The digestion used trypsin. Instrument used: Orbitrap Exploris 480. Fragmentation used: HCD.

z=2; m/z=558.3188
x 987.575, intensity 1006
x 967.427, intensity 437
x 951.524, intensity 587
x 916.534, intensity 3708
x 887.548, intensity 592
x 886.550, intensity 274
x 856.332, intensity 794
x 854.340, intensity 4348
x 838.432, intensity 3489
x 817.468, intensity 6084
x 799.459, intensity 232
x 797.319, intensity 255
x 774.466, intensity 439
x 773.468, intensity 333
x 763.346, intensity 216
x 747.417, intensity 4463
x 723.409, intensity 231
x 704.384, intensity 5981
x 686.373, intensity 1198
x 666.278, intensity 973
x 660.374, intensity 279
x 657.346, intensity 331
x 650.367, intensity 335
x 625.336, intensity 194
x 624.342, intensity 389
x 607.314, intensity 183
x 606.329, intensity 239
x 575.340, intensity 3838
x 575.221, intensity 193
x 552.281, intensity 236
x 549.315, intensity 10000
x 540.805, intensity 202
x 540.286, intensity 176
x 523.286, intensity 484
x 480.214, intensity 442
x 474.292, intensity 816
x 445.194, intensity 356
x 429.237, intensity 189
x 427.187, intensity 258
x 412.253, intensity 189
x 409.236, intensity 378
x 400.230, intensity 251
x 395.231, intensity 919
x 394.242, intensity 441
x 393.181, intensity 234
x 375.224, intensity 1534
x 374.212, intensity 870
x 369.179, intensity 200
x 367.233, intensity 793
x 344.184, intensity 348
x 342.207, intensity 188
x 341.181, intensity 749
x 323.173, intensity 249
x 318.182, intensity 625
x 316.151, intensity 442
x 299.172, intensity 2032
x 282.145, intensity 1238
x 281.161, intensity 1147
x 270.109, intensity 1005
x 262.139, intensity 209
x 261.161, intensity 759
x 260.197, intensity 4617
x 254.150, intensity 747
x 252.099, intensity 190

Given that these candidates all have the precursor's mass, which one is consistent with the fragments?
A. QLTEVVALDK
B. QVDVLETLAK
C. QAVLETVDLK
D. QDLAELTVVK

QAVLETVDLK, candidate C. b and y ion matches: 3 for A, 3 for B, 11 for C and 1 for D.

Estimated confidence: 99%
Labelled peaks: y(2) +LK (260.197), y(3) +D (375.224), y(4) +V (474.292), y(5) +T (575.340), y(6) +E (704.384), y(7) +L (817.468), y(7)++ (409.236), y(8) +V (916.534), y(9) +A (987.575), b(3) +QAV (299.172), b(4) +L (412.253), y(6)-H2O (686.373), y(6)-NH3++ (344.184), y(7)-H2O (799.459), y(7)-H2O++ (400.230), b(3)-H2O (281.161), b(3)-NH3 (282.145), b(4)-H2O (394.242), b(4)-NH3 (395.231), b(5)-H2O (523.286), b(6)-H2O (624.342), b(7)-H2O (723.409), b(8)-H2O (838.432), b(9)-H2O (951.524), prec-H2O++ (549.315), int TVD (316.151), int TVDL (429.237), int ETVD (445.194)
Looks chimeric with: FLGMGESMDK, 2+, precursor 557.75. Ions: b(2) (261.161), y(2) (262.139), b(3) (318.182), y(3) (393.181), y(4) (480.214), y(6) (666.278), y(7) (797.319), y(8) (854.340), y(9) (967.427)